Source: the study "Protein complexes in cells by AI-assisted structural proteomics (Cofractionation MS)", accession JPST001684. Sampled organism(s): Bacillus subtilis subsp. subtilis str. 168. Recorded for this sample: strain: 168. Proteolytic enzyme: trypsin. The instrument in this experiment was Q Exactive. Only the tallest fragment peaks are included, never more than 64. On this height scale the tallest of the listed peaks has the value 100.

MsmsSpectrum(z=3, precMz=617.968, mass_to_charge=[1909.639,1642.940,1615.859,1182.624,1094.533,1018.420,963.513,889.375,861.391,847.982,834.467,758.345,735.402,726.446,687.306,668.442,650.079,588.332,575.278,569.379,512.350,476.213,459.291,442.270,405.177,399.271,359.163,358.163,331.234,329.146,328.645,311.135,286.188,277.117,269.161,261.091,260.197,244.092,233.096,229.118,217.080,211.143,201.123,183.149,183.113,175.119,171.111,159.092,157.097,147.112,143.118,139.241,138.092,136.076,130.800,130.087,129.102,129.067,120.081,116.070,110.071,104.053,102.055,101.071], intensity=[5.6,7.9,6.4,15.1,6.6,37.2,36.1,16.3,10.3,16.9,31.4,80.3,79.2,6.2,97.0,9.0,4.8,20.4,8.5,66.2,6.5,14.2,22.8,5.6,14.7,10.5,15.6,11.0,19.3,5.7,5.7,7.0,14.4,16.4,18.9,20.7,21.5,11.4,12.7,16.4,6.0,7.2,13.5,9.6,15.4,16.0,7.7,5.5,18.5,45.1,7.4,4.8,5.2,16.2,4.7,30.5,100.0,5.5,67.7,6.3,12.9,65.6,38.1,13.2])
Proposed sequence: E[+14.0157]RTGNDAMEVFEQALK (confidence 0.40); or ER[+14.0157]TGNDAMEVFEQALK (confidence 0.25); or ERTGND[+14.0157]AMEVFEQALK (confidence 0.20)
The peaks do not settle the modification site.
Source protein: Small ribosomal subunit protein uS7 (rpsG, P21469)
Species: Bacillus subtilis
Matched peaks (best match): 101.071 = immonium Q | 102.055 = immonium E | 104.053 = immonium M | 116.070 = a1 | 120.081 = immonium F | 129.102 = y1-H2O | 130.087 = y1-NH3 | 147.112 = y1 | 201.123 = int. EV-CO | 229.118 = int. EV | 233.096 = int. ME-CO | 260.197 = y2 | 261.091 = int. ME | 277.117 = int. FE | 311.135 = int. EQA-H2O | 329.146 = int. EQA | 331.234 = y3 | 405.177 = int. FEQ | 442.270 = y4-NH3 | 459.291 = y4 | 476.213 = int. FEQA | 588.332 = y5 | 687.306 = b6 | 735.402 = y6 | 758.345 = b7 | 834.467 = y7 | 861.391 = a8 | 889.375 = b8 | 963.513 = y8 | 1018.420 = b9